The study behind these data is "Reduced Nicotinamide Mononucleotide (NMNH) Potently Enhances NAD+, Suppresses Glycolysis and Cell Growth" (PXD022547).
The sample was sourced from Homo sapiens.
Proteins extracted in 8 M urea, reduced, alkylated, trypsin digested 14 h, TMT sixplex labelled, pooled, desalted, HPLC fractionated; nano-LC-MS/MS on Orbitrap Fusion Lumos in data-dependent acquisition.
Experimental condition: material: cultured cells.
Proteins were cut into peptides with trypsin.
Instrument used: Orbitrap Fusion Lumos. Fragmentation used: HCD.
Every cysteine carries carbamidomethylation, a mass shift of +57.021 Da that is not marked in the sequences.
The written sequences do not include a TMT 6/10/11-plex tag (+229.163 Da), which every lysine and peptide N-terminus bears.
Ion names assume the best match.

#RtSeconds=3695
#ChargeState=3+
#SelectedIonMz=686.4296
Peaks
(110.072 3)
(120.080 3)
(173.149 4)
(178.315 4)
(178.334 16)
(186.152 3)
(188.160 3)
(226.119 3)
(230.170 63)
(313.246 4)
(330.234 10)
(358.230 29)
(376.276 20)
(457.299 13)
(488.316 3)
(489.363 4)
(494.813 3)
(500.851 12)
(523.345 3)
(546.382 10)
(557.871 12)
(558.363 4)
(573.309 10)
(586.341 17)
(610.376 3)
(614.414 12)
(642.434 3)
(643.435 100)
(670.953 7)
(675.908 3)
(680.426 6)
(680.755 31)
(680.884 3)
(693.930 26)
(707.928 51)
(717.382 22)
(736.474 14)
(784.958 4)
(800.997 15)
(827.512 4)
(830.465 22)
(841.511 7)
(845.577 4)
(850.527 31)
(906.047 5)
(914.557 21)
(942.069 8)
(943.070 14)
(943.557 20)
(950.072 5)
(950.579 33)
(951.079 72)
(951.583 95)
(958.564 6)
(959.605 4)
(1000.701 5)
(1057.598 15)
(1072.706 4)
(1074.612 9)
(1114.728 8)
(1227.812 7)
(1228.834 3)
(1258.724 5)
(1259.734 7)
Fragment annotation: 376.276 y1 | 489.363 y2 | 546.382 y3 | 643.435 y4 | 1000.701 y5 | 500.851 y5²⁺ | 1114.728 y6 | 557.871 y6²⁺ | 1227.812 y7 | 614.414 y7²⁺ | 670.953 y8²⁺ | 736.474 y9²⁺ | 800.997 y10²⁺ | 850.527 y11²⁺ | 358.230 b1 | 457.299 b2 | 586.341 b3 | 717.382 b4 | 830.465 b5 | 943.557 b6 | 1057.598 b7 | 707.928 b8²⁺ | 784.958 b10²⁺ | 841.511 b11²⁺ | 330.234 a1 | 680.426 prec-H2O³⁺ | 680.755 prec-NH3³⁺ | 230.170 cleaved tag
Peptide: QVEMILNKPGLK (confidence 0.99)
Modified residues: only the fixed ones
Mass error: -0.8 ppm
Share of listed intensity explained: 58%
Bond coverage: 11 of 11
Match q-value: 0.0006
Measured neutral mass: 2056.267 Da
Termini: one end was not made by the enzyme
Residues the ladder does not order: none